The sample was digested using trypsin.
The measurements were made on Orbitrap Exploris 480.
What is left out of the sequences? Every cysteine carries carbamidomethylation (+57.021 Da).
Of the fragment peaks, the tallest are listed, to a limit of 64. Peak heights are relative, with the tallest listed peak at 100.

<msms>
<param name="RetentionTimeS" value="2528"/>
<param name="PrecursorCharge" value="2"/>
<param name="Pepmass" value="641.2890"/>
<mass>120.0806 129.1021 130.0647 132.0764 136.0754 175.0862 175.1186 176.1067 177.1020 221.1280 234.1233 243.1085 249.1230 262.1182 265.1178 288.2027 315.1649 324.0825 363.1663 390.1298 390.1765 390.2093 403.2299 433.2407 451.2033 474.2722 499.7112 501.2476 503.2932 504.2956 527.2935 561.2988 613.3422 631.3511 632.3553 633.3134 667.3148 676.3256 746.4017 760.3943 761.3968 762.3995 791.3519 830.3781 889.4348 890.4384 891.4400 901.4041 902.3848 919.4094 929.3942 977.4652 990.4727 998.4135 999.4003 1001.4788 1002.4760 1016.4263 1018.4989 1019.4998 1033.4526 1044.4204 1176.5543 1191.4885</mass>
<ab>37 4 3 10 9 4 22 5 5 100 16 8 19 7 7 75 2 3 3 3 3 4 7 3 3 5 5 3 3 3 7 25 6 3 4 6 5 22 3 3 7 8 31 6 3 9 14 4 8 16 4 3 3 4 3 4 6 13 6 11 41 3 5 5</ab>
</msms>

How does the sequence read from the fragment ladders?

Since the precursor at m/z 641.2890 has charge 2+, its neutral mass is 1280.563 Da.

y series, read from the C-terminus, beginning at water plus a proton (19.018):
y1 175.1186: +156.1008 = R
y2 288.2027: +113.0841 = L/I
y3 403.2299: +115.0272 = D
y5 561.2988: +158.0689 = a gap that fits A + S, or G + T (order open)
y6 676.3256: +115.0268 = D
y7 791.3519: +115.0263 = D
y8 919.4094: +128.0575 = Q
y9 1033.4526: +114.0432 = N
How far from the last y ion to MH+? 248.12 = a gap that fits F + T (order open)

Here is the b series, read from the N-terminus and starting from a proton (1.007):
b2 249.1230: +248.1157 = a gap that fits F + T (order open)
b3 363.1663: +114.0433 = N

What the steps support is <gap 248.1157>NQDD<gap 158.0689>DLR; they leave the rest open. L is written for L/I.

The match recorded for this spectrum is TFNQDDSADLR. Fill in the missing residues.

248.1157 Da is TF, whose residues add up to 248.116.
158.0689 Da is SA, whose residues add up to 158.069.
The peptide's calculated mass is 1280.563 Da.

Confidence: secure
Fragment assignments: 120.0806 -> immonium F, 175.1186 -> y1, 221.1280 -> a2, 243.1085 -> internal NQ, 249.1230 -> b2, 288.2027 -> y2, 363.1663 -> b3, 403.2299 -> y3, 451.2033 -> y8-H2O(2+), 561.2988 -> y5, 676.3256 -> y6, 791.3519 -> y7, 901.4041 -> y8-H2O, 902.3848 -> y8-NH3, 919.4094 -> y8, 1016.4263 -> y9-NH3, 1033.4526 -> y9
Another precursor seems to contribute: NFQEEQINTR/2 at m/z 639.81, with 262.1182 -> b2, 390.1765 -> b3, 390.2093 -> y3, 503.2932 -> y4, 631.3511 -> y5, 760.3943 -> y6, 889.4348 -> y7